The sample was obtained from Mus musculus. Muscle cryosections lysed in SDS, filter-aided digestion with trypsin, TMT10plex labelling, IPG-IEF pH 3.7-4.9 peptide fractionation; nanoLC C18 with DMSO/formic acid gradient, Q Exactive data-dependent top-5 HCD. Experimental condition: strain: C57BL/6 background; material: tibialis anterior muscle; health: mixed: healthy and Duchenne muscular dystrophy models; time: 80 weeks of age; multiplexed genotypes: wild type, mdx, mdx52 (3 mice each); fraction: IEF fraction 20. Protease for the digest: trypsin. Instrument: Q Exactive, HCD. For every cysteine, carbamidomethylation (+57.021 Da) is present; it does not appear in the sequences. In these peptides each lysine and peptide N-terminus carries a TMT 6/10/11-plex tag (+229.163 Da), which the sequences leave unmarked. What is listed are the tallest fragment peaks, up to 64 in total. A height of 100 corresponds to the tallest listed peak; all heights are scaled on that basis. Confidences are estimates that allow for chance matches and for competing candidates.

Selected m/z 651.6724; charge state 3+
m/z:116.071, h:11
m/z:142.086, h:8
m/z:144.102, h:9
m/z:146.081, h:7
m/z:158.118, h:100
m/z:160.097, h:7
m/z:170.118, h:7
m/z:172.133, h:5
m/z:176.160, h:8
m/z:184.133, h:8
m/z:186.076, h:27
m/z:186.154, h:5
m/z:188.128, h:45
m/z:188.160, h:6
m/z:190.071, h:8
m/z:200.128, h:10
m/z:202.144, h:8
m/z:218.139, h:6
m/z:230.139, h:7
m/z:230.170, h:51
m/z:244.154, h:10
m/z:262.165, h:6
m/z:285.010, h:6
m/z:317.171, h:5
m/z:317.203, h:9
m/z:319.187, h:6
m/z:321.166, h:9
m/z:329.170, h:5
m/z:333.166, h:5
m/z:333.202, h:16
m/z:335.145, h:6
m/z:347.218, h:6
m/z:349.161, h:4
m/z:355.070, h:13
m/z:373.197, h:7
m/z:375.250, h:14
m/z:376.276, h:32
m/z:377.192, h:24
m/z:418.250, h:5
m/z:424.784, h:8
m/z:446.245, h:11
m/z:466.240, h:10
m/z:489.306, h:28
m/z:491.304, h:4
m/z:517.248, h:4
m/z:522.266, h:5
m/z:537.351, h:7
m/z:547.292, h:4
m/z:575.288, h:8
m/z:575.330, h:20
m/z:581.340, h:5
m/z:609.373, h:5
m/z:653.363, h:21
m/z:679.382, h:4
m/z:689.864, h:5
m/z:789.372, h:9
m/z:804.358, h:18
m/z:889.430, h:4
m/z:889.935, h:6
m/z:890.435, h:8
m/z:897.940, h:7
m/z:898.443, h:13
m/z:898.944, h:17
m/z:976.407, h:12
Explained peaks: 230.170: intact tag | 317.203: b1 | 376.276: y1 | 418.250: a2 | 424.784: y3(2+) | 446.245: b2 | 489.306: y4(2+) | 491.304: y2 | 547.292: a3 | 575.288: b3 | 575.330: y6(2+) | 689.864: y9(2+) | 789.372: b11(2+) | 804.358: b6 | 976.407: b8
Ranking:
1) SEEGGDGDEKDK 99%
Modified residues: only the fixed ones; Elemental formula: C72[13C]12H136N17[15N]3O32; Calculated monoisotopic mass: 1951.9943 Da; Precursor error: +0.5 ppm; Intensity explained: 29%; Bond coverage: 8 of 11; From protein: Plasma membrane calcium-transporting ATPase 1 (Atp2b1, G5E829); Neutral mass: 1951.995 Da; Residues whose order the peaks leave open: G4-D6, G7-D8